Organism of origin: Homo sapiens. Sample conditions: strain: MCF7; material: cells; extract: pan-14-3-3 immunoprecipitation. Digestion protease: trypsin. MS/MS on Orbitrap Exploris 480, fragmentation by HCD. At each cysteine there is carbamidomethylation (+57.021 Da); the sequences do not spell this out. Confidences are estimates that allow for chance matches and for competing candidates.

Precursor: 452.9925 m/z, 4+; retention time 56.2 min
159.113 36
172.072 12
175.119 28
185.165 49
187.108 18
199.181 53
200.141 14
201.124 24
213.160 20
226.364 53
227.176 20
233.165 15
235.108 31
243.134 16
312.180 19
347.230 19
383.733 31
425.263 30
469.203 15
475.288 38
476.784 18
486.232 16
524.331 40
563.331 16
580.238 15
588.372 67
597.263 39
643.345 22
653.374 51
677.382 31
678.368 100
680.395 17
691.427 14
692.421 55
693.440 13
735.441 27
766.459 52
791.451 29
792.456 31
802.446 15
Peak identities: 175.119 -> y1 +R, 312.180 -> y2 +H, 425.263 -> y3 +L, 524.331 -> y4 +V, 653.374 -> y5 +E, 766.459 -> y6 +L, 383.733 -> y6++, 476.784 -> y8++ +SV, 469.203 -> b4-H2O, 235.108 -> b4-H2O++, 597.263 -> b5-H2O, 486.232 -> int. NKDQ
ID: ENKDQLESVLEVLHR (prob. 99%)
Modifications: none
Elemental formula: C77H129N23O27
Calculated mass: 1807.9428 Da
Mass error: -1.1 ppm
Cleavages seen: 7 of 14
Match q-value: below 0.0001
Source protein: Pleckstrin homology domain-containing family A member 7 (PLEKHA7, Q6IQ23)
Location: 717-731
Measured neutral mass: 1807.941 Da
Stretches of unproven order: E1-E7, S8-V9